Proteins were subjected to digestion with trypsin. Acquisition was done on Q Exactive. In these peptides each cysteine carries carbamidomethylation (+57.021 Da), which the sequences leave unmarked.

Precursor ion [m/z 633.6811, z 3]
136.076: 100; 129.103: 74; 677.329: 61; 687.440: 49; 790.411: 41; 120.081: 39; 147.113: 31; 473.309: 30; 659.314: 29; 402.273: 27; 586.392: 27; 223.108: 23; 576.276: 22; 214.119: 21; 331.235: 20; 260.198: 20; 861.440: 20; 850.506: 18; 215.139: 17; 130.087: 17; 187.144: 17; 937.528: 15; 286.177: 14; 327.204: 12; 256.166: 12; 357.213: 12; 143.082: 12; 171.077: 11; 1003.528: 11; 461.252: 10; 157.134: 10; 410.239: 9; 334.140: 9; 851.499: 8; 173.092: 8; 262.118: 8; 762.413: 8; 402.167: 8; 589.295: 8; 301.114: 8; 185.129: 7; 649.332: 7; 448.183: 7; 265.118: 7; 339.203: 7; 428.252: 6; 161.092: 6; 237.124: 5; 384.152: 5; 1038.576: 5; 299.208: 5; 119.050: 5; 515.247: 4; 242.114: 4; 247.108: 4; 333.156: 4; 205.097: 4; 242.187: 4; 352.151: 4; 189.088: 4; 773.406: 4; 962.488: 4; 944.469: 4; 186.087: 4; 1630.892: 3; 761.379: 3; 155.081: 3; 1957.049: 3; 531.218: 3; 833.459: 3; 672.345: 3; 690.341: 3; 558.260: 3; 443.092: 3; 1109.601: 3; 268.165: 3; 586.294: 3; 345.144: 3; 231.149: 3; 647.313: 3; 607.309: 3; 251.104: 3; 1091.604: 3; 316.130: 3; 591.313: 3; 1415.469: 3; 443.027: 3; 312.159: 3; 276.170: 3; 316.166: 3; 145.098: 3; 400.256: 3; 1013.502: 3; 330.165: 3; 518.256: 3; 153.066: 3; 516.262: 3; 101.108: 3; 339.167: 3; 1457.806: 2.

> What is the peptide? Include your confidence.
KFGGADTLATSYTLAAALK
Estimated probability: 99%

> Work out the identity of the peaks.
101.11: a1
120.08: imm(F)
129.10: y1-H2O
130.09: y1-NH3
136.08: imm(Y)
143.08: int. AA
145.10: int. AT-CO
147.11: y1
155.08: int. AT-H2O
157.13: int. LA-CO
161.09: int. TS-CO
171.08: int. TS-H2O
173.09: int. AT
185.13: int. LA
186.09: int. GGA
187.14: int. TL-CO
189.09: int. TS
205.10: int. FG
214.12: int. AAA
215.14: int. TL
223.11: int. SY-CO
237.12: int. YT-CO
242.19: y2-H2O
247.11: int. YT-H2O
251.10: int. SY
256.17: int. LAA
260.20: y2
262.12: int. FGG
265.12: int. YT
268.17: int. TLA-H2O
276.17: b2
286.18: int. TLA
301.11: int. GGAD
316.17: b3-NH3
327.20: int. LAAA
330.17: b7-H2O^2+
331.24: y3
333.16: int. FGGA
334.14: int. TSY-H2O
339.17: b7^2+
352.15: int. TSY
357.21: int. TLAA
402.27: y4
461.25: b5
473.31: y5
516.26: b11-H2O^2+
558.26: b6-H2O
576.28: b6
586.39: y6
649.33: a7
659.31: b7-H2O
677.33: b7
687.44: y7
762.41: a8
790.41: b8
850.51: y8
861.44: b9
937.53: y9
944.47: b10-H2O
962.49: b10
1038.58: y10
1091.60: y11-H2O

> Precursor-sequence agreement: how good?
The calculated m/z equals 633.6789; accordingly, the error equals +3.4 ppm.

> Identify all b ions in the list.
b2, b5, b6, b7, b8, b9 and b10.

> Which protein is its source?
Electron transfer flavoprotein subunit beta (etfB, A0A0B7GYW9, Treponema phagedenis), residues 88 to 106.